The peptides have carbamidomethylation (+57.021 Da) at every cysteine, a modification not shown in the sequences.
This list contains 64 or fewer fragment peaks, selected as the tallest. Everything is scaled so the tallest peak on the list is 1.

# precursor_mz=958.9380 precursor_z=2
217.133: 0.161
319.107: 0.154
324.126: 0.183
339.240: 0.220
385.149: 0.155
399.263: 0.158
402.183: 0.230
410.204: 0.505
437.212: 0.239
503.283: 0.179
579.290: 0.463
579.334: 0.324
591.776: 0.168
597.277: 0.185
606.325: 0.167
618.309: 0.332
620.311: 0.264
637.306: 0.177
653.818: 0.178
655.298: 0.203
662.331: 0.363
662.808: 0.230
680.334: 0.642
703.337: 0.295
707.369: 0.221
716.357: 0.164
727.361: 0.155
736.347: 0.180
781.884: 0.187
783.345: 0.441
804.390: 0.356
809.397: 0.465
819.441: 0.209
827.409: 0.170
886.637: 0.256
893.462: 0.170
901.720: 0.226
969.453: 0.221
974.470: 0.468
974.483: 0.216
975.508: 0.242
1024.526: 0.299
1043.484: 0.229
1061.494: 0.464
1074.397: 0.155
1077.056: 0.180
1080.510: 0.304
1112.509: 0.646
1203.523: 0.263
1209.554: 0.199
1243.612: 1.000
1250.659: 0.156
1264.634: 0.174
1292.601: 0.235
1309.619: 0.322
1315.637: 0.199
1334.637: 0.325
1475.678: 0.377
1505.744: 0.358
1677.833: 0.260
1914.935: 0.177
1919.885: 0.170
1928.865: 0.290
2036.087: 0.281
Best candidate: DHAIAATFFSCIACVAY, 99%
Mods: only the fixed ones
Elemental formula: C86H125N21O25S2
Theoretical neutral mass: 1915.8597 Da
Bond coverage: 10 of 16
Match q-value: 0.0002
Protein's organism: Homo sapiens
Neutral mass: 1915.861 Da
Cleavage: one end was not made by the enzyme
Fragment ions: 324.126 (b3 +DHA); 437.212 (b4 +I); 579.290 (b6 +AA); 680.334 (b7 +T); 827.409 (b8 +F); 974.470 (b9 +F); 1061.494 (b10 +S); 1334.637 (b12 +CI); 703.337 (b13²⁺ +A); 783.345 (b14²⁺ +C); 662.331 (b7-H2O); 809.397 (b8-H2O); 1043.484 (b10-H2O); 1203.523 (b11-H2O)

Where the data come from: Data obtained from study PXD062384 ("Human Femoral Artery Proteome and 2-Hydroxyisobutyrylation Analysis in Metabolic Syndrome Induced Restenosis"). Sample source (organism): Homo sapiens. Protease: trypsin. Instrument used: timsTOF Pro. The peak lists were processed by MaxQuant, which moves fragments of known charge to their 1+ m/z.